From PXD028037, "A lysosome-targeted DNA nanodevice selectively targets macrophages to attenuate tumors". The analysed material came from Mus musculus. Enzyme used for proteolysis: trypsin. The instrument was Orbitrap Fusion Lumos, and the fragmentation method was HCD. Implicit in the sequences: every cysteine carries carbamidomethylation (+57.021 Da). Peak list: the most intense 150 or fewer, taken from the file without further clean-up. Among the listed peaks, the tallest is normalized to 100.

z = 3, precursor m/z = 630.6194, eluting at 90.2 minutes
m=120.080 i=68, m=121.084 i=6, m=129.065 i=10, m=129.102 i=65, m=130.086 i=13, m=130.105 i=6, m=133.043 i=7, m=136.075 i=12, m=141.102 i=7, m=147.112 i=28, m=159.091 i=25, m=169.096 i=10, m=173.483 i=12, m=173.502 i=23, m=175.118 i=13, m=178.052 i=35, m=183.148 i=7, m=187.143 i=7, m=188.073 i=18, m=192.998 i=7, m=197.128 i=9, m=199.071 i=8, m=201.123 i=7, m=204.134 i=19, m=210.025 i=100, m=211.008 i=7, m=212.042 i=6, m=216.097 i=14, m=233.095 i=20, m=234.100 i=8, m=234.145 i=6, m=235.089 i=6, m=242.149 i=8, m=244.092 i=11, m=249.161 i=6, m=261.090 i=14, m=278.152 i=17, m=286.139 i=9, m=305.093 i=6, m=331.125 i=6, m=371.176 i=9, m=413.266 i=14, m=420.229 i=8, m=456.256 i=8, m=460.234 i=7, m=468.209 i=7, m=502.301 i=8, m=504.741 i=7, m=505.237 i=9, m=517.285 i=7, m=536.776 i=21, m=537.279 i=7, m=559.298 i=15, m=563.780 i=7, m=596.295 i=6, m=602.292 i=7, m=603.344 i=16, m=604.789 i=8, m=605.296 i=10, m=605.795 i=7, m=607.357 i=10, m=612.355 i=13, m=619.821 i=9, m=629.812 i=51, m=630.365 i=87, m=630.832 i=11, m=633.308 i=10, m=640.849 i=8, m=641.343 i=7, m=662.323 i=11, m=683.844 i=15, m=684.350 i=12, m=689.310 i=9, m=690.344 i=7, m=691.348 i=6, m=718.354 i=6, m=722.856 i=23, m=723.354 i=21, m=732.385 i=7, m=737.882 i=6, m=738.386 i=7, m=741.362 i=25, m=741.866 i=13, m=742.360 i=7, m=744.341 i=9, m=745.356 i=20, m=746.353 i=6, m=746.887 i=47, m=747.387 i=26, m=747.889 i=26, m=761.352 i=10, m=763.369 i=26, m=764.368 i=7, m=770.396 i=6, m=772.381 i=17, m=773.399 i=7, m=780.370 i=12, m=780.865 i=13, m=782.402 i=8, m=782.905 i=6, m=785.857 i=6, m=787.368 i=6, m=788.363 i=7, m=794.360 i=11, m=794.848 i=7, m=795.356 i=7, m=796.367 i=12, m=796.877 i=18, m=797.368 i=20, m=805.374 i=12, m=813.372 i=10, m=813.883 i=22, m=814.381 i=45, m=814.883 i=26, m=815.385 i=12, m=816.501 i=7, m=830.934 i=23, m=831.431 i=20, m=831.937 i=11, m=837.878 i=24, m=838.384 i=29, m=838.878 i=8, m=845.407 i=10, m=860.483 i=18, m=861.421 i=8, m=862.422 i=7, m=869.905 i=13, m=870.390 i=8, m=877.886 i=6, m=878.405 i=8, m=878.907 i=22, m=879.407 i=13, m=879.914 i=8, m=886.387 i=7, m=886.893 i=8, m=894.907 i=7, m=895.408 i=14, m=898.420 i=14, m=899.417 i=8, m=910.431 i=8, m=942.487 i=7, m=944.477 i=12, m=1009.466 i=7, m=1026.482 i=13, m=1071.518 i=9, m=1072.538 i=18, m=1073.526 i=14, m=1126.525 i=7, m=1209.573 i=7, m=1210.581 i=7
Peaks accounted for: 147.112 -> y1 +K, 234.145 -> y2 +S, 689.310 -> y6, 845.407 -> y7 +R, 944.477 -> y8 +V, 1072.538 -> y9 +Q, 536.776 -> y9^2, 722.856 -> y11^2 +WW, 780.370 -> y12^2 +D, 837.878 -> y13^2 +D, 894.907 -> y14^2 +N, 216.097 -> b2 +TN, 331.125 -> b3 +D, 129.102 -> y1-H2O, 130.086 -> y1-NH3, 886.387 -> y14-NH3^2, 199.071 -> b2-NH3, 159.091 -> immonium W, 130.105 -> y1-H2O M+1, 537.279 -> y9^2 M+1, 723.354 -> y11^2 M+1, 780.865 -> y12^2 M+1, 838.384 -> y13^2 M+1, 886.893 -> y14-NH3^2 M+1, 895.408 -> y14^2 M+1
Best match: TNDDWWQVRPDENSK (prob. 90%)
Mods: none
Calculated monoisotopic mass: 1888.8340 Da
Mass error: +1.3 ppm
Matched intensity: 19%
Taxon: Mus musculus